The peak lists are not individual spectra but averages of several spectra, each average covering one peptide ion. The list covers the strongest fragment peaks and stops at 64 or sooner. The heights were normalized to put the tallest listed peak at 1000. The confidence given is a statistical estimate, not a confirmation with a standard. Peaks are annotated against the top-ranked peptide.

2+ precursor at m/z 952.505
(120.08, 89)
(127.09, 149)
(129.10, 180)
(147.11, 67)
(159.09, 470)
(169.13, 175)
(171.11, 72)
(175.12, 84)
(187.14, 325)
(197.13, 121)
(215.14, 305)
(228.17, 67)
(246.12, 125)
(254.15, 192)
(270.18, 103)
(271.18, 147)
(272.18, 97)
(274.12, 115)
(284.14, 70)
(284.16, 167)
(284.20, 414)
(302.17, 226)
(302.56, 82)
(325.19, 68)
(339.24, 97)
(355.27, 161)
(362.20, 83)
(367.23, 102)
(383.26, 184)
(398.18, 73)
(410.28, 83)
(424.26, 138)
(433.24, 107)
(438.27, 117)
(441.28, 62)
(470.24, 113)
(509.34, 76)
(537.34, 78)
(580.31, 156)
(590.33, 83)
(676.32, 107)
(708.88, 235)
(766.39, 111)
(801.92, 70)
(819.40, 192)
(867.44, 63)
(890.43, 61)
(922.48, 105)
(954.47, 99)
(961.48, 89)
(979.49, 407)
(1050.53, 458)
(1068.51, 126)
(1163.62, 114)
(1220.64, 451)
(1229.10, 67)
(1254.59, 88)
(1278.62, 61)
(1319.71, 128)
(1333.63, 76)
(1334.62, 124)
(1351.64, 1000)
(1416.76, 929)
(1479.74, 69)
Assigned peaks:
ion	m/z
y1	175.12
y6	590.33
y9	922.48
y10	979.49
y11	1050.53
y12	1163.62
y13	1220.64
y14	1319.71
y15	1416.76
y15^2+	708.88
y16^2+	801.92
b2	215.14
b3	302.17
b2-H2O	197.13
b3-H2O	284.16
b4-H2O	470.24
a2	187.14
internal GL	171.11
internal SW-CO	246.12
internal PVG	254.15
internal VGL	270.18
internal SW	274.12
internal WP	284.14
internal PVGL	367.23
internal PVGLA	438.27
imm(F)	120.08
imm(W)	159.09
Putative IDs:
  TISWPVGLAGGFQGSLTGR [99%]
Modified residues: none
Share of listed intensity explained: 53%

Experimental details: Organism(s): Escherichia coli. Fragmentation = HCD.